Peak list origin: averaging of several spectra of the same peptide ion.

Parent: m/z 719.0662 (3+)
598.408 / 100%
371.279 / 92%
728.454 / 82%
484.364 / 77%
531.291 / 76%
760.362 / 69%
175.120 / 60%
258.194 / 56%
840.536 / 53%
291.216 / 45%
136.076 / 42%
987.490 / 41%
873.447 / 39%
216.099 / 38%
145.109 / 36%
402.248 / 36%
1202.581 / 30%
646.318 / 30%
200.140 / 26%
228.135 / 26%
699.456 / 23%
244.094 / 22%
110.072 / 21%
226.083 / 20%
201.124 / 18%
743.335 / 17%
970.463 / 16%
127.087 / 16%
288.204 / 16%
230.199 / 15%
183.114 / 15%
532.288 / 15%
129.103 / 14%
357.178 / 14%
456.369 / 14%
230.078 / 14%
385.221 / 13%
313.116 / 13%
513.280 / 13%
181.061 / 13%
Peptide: (+144.10)-IILNEILSQNLNDENIR
Match probability: 99%
PTMs: an iTRAQ 4-plex tag on the N-terminus | Matched intensity: 80% | Cleavages seen: 14 of 16
Peak annotations:
598.408 / 100% b4
371.279 / 92% b2
728.454 / 82% n/a
484.364 / 77% b3
531.291 / 76% y4
760.362 / 69% y6
175.120 / 60% y1
258.194 / 56% b1
840.536 / 53% b6
291.216 / 45% n/a
136.076 / 42% n/a
987.490 / 41% y8
873.447 / 39% y7
216.099 / 38% internal SQ
145.109 / 36% cleaved tag
402.248 / 36% y3
1202.581 / 30% y10
646.318 / 30% y5
200.140 / 26% internal LN-CO
228.135 / 26% internal LN
699.456 / 23% n/a
244.094 / 22% internal NE
110.072 / 21% n/a
226.083 / 20% internal NE-H2O
201.124 / 18% internal LS
743.335 / 17% y6-NH3
970.463 / 16% y8-NH3
127.087 / 16% n/a
288.204 / 16% y2
230.199 / 15% a1
183.114 / 15% internal LS-H2O
532.288 / 15% y4 isotope
129.103 / 14% n/a
357.178 / 14% internal LNE
456.369 / 14% a3
230.078 / 14% internal ND
385.221 / 13% y3-NH3
313.116 / 13% n/a
513.280 / 13% y4-H2O
181.061 / 13% n/a

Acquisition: The sample material stems from Plasmodium falciparum. Ions fragmented via HCD.